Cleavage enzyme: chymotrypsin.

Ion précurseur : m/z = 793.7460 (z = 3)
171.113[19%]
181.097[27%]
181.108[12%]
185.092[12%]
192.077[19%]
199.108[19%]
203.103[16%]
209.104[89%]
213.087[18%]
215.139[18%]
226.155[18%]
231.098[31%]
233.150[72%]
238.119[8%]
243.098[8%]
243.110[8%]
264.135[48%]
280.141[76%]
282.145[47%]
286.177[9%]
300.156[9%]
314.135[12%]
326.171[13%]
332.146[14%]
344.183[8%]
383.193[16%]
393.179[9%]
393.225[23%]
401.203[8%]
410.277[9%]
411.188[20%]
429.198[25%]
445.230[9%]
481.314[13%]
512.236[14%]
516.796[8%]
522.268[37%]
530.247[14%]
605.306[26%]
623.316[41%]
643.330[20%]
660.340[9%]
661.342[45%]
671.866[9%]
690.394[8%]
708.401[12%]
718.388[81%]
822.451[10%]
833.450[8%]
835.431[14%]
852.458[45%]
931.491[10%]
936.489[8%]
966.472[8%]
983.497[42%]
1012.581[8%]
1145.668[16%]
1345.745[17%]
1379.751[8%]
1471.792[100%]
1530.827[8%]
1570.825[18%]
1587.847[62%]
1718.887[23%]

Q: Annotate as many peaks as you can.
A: 171.113 = int(PT-CO), 181.097 = int(PT-H2O), 181.108 = a2, 185.092 = int(TT-H2O), 199.108 = int(PT), 203.103 = int(TT), 209.104 = b2, 213.087 = int(ET-H2O), 215.139 = y2-H2O, 226.155 = int(PK), 231.098 = int(ET), 233.150 = y2, 243.110 = int(NAG), 280.141 = b3, 282.145 = int(PTT-H2O), 300.156 = int(PTT), 314.135 = int(TTE-H2O), 332.146 = int(TTE), 344.183 = y3-H2O, 393.225 = b4, 410.277 = int(LPKA), 429.198 = int(PTTE), 445.230 = y4-H2O, 481.314 = int(PKAIA), 516.796 = b10²⁺, 522.268 = b5, 530.247 = int(PTTET), 605.306 = b6-H2O, 623.316 = b6, 643.330 = y6-H2O, 661.342 = y6, 718.388 = b7-H2O, 833.450 = b8, 1145.668 = b11, 1345.745 = b13, 1530.827 = b15, 1570.825 = b16-NH3, 1587.847 = b16, 1718.887 = b17

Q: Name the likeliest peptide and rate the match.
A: AHALETLPKAIAENAGMPTTETL (0.99)

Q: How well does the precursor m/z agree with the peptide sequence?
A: theoretical_mz=793.7457; error=+0.4 ppm.